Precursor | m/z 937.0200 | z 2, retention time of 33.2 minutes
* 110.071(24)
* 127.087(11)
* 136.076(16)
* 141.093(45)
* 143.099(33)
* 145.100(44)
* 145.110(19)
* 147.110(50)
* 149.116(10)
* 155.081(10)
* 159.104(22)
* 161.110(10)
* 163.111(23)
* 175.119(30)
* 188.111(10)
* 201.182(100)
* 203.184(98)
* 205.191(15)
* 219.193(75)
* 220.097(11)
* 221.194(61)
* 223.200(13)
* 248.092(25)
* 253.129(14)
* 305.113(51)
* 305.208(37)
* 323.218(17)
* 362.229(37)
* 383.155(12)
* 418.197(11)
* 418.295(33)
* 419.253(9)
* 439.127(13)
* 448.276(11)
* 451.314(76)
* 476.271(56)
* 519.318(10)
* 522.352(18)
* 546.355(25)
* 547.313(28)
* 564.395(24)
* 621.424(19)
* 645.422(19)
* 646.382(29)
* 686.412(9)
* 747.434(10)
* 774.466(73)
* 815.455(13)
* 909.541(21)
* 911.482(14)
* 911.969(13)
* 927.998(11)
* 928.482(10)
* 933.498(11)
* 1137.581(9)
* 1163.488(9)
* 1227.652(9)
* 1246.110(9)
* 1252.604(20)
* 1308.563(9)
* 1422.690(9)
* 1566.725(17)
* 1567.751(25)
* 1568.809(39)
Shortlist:
  [iTRAQ8plex]-GGGAVTGEGFDVAK[iTRAQ8plex]: 99%
Calculated monoisotopic mass: 1872.0203 Da
Mass error: +2.8 ppm
Share of listed intensity explained: 23%
Backbone bonds with an ion: 11 of 13
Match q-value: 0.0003
Protein match: Developmentally-regulated GTP-binding protein 1 (C7M84_017562, A0A423SK15)
Position in protein: 46-59
Protein's organism: Penaeus vannamei
Order taken from the database: G7-E8, G9-F10
Peak assignments: 362.229 is b1; 419.253 is b2; 448.276 is a3; 451.314 is y1; 476.271 is b3; 519.318 is a4; 522.352 is y2; 547.313 is b4; 621.424 is y3; 646.382 is b5; 747.434 is b6; 927.998 is p-H2O 2+; 933.498 is b8; 1137.581 is b10; 1227.652 is y9; 1252.604 is b11; 1422.690 is b13

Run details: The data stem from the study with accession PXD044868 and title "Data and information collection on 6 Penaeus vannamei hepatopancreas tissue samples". The specimen is from Penaeus vannamei. Experimental condition: material: hepatopancreas; treatment: white spot syndrome virus infection; time: 12 h post infection. The digest was prepared with trypsin. Acquisition instrument: Q Exactive HF.